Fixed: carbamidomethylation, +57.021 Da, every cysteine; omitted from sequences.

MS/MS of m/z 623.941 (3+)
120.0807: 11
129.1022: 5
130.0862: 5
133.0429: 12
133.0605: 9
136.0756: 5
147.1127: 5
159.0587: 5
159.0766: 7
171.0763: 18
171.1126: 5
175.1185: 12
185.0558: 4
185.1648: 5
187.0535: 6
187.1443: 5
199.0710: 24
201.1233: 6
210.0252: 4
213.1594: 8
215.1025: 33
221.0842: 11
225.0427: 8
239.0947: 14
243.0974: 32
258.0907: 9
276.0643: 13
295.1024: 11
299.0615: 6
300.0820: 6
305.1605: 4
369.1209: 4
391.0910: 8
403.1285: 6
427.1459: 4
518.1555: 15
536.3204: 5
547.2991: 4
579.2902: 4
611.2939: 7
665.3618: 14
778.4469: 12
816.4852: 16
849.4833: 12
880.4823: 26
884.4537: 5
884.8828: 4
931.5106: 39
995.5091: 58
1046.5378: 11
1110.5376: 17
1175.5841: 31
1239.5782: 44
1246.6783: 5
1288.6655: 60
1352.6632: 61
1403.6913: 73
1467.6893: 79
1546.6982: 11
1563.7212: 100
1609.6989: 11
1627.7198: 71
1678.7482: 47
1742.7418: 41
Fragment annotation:
ion	m/z
y1 +R	175.1185
y5	611.2939
y7 +RL	880.4823
y8 +D	995.5091
y9 +D	1110.5376
y10 +E	1239.5782
y11 +I	1352.6632
y12 +D	1467.6893
y13 +C	1627.7198
y14 +D	1742.7418
b2 +[+26.0157]-TD	243.0974
b3 +C	403.1285
b4 +D	518.1555
y2-NH3	305.1605
y5-CH4SO	547.2991
y7-CH4SO	816.4852
y8-CH4SO	931.5106
y9-CH4SO	1046.5378
y10-CH4SO	1175.5841
y11-CH4SO	1288.6655
y12-CH4SO	1403.6913
y13-CH4SO	1563.7212
y13-H2O	1609.6989
y14-CH4SO	1678.7482
a2	215.1025
int(DC)	276.0643
int(DCD)	391.0910
immonium F	120.0807
immonium C(cam)	133.0429
Candidates, best first: {"[+26.0157]-TDCDIEDDRLAAM[+15.9949]FR": 0.80}
Measured neutral mass: 1868.801 Da

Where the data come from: Sample: Homo sapiens. Sample details: strain: HEK293T; material: cell lysate pulldown; extract: neutravidin affinity pulldown. Enzyme: trypsin. MS/MS acquired on Orbitrap Exploris 480. Processing: isotope clusters collapsed and converted to charge 1; other peaks left as measured.